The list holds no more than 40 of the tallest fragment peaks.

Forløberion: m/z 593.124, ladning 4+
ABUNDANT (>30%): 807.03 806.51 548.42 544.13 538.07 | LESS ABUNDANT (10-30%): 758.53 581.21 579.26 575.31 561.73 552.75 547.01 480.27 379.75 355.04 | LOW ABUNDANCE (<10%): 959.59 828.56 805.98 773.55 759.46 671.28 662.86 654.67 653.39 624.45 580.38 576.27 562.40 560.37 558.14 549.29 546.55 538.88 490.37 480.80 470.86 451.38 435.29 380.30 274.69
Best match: [+304.2071]-LIELWYGK[+304.2071]PLPK[+304.2071] - almost certain
Molecular formula: C97[13C]21H188N18[15N]6O25 | Calculated mass: 2368.4704 Da | Share of listed intensity explained: 36% | Bond coverage: 6 of 11 | Protein's organism: Streptomyces formicae | Measured neutral mass: 2368.467 Da
Peak labels: b8^2 806.51; y2 548.42; y4 758.53; y4^2 379.75; b6^2 561.73; b6-H2O^2 552.75; b7-H2O^2 581.21; y6^2 624.45; b4 773.55; y2 13C 549.29; y4 13C 759.46; y1 451.38; b5 959.59; y2^2 274.69

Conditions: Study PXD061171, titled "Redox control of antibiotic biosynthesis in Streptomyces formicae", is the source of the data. Species of origin: Streptomyces formicae. Sample conditions: material: whole-cell biomass; medium: SFM agar; time: 5 days growth. Proteolysis: trypsin. Precursors were fragmented using CID; instrument: Orbitrap Eclipse. The fragment scans are low resolution (about ±0.5 m/z).